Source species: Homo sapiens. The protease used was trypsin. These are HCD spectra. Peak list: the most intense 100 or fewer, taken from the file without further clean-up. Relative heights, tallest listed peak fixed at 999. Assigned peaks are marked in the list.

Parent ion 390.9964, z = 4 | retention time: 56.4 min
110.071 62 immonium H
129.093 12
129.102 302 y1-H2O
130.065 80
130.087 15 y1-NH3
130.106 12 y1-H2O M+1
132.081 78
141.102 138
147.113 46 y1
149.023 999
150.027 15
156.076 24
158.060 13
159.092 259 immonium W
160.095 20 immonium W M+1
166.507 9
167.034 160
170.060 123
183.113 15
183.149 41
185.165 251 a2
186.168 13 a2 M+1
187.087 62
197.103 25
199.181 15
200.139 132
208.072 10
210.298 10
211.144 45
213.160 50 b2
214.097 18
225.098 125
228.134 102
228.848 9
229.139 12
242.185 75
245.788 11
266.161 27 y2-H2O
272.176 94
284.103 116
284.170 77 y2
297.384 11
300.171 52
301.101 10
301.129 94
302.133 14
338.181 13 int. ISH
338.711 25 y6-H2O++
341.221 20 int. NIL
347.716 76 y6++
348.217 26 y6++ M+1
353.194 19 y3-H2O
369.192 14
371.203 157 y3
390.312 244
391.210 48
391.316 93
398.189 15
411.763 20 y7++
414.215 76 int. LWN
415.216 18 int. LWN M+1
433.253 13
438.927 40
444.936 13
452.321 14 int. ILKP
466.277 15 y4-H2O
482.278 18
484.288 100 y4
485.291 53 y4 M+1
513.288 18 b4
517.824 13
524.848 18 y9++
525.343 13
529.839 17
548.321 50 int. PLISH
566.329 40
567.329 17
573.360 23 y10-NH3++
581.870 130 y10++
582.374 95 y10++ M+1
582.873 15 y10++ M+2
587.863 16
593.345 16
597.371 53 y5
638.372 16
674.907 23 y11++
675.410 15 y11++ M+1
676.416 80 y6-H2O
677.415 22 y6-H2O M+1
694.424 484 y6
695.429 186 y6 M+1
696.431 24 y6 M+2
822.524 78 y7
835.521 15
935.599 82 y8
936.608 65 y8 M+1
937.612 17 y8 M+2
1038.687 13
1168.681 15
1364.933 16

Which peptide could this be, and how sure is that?
1. VLWNILKPLISHK (prob. 99%)

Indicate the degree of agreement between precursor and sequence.
The mass error is +0.8 ppm, as the calculated m/z is 390.9961.

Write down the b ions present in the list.
b2 and b4.

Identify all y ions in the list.
y1, y2, y3, y4, y5, y6, y7, y8, y9, y10 and y11.